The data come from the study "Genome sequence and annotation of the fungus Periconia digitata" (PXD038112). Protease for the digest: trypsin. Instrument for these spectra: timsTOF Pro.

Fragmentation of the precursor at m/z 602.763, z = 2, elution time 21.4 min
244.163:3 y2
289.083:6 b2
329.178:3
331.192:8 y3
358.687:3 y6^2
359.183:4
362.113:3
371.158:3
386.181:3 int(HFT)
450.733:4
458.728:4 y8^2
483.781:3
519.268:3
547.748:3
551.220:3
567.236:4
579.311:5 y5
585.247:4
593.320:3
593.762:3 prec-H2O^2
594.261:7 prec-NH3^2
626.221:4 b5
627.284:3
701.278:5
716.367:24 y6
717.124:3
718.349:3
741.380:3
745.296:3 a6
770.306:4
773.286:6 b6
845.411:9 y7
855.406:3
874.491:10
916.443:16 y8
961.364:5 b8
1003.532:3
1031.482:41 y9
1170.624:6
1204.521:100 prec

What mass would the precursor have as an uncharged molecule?
(m/z − 1.00728) × 2 = 1203.511 Da.

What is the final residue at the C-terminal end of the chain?
Lysine (K).

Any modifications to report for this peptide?
Yes, it has acetylation on the N-terminus.

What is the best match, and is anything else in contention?
(ac)-MDAEHFTSPK, probability 0.99

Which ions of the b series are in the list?
b2, b5, b6 and b8.

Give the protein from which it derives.
Aspartate-semialdehyde dehydrogenase (PDIGIT_LOCUS10846, A0A9W4XU55), residues 1 to 10.

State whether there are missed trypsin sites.
Zero.

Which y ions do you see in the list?
y2, y3, y5, y6, y7, y8 and y9.